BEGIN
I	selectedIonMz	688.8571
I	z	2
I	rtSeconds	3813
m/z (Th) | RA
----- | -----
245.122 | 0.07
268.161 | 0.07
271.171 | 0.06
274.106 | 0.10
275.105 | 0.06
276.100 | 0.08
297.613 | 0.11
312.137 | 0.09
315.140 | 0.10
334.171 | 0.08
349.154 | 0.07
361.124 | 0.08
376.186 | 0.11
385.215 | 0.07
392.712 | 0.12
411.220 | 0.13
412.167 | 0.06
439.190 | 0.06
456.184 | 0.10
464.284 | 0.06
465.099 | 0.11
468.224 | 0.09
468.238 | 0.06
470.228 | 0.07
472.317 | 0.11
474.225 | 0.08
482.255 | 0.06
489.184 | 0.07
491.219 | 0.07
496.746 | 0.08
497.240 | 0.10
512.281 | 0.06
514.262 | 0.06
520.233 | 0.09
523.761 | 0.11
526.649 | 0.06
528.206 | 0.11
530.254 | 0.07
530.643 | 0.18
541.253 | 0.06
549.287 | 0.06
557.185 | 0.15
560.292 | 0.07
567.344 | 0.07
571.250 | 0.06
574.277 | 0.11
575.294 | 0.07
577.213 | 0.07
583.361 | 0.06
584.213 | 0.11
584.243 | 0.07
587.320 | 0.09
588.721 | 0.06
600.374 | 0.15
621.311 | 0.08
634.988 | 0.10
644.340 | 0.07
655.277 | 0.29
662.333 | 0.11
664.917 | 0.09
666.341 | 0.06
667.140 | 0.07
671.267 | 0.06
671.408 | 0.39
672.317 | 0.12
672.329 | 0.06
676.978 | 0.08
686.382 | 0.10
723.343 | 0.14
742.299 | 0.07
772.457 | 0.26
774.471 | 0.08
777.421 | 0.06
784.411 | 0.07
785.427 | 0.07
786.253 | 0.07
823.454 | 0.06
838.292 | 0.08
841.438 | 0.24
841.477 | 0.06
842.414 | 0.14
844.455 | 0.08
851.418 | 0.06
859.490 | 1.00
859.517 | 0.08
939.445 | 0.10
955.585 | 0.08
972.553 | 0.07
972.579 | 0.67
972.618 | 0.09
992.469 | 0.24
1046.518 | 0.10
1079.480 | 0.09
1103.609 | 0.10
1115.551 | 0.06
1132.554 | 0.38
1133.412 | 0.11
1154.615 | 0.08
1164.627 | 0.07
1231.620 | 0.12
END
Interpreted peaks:
472.317,y(4)
600.374,y(5) +Q
671.408,y(6) +A
772.457,y(7) +T
859.490,y(8) +S
972.579,y(9) +L
1103.609,y(10) +M
271.171,y(2)-NH3
841.477,y(8)-H2O
587.320,y(11)-NH3^2
Sequences that fit:
  DASMLSTAQALLR (confidence 0.99)
Modified residues: none
Calculated monoisotopic mass: 1375.7129 Da
Cleavages seen: 7 of 12
Precursor neutral mass: 1375.700 Da
Order taken from the database: D1-S3, A10-R13

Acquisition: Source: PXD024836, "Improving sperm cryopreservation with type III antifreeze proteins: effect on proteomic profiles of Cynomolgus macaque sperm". Conditions of this sample: organism: Macaca fascicularis; material: sperm. The peptides result from digestion with trypsin. Recorded on timsTOF Pro.